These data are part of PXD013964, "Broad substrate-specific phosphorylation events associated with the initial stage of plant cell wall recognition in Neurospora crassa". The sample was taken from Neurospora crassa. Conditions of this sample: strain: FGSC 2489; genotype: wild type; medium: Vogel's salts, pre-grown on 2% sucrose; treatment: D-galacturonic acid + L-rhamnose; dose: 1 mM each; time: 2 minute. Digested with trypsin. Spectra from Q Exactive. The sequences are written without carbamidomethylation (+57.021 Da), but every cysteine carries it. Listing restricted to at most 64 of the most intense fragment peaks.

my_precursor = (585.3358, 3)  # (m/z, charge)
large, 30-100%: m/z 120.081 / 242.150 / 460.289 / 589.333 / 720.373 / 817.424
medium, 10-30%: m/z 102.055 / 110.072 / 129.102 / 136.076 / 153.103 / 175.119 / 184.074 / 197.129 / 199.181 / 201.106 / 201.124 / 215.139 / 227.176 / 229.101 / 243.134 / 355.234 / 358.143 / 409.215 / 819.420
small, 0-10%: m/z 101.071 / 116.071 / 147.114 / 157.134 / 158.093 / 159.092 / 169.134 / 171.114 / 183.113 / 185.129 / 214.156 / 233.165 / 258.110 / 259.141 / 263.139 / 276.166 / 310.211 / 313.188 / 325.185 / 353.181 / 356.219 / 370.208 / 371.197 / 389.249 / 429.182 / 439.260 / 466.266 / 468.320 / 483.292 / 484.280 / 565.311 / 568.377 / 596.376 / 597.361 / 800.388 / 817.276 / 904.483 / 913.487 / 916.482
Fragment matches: 101.071 [a2] | 102.055 [imm(E)] | 157.134 [internal-AI-CO] | 158.093 [y1-NH3] | 169.134 [internal-VP-CO] | 175.119 [y1] | 185.129 [internal-AI] | 197.129 [internal-VP] | 199.181 [internal-LL-CO] | 201.106 [internal-PM-CO] | 214.156 [a3] | 215.139 [internal-LT] | 227.176 [internal-LL] | 229.101 [internal-PM] | 242.150 [b3] | 243.134 [internal-LE] | 259.141 [y2-NH3] | 276.166 [y2] | 313.188 [internal-AIQ] | 353.181 [b4-NH3] | 355.234 [internal-IQL] | 356.219 [internal-LLE] | 358.143 [internal-PME] | 370.208 [b4] | 389.249 [y3] | 409.215 [y7^2+] | 429.182 [internal-PMEA] | 460.289 [y4] | 466.266 [b5-NH3] | 468.320 [internal-IQLL] | 483.292 [b5] | 568.377 [a6] | 589.333 [y5] | 596.376 [b6] | 720.373 [y6] | 817.424 [y7] | 916.482 [y8]
Shortlist: {"GAIQLLLEVPMEALTR": "99%"}
Calculated monoisotopic mass: 1752.9808 Da | Intensity explained: 72% | Backbone bonds with an ion: 12 of 15 | Taxon: Neurospora crassa | Precursor neutral mass: 1752.986 Da | Order not fixed by the main ion series: G1-I3, L7-E8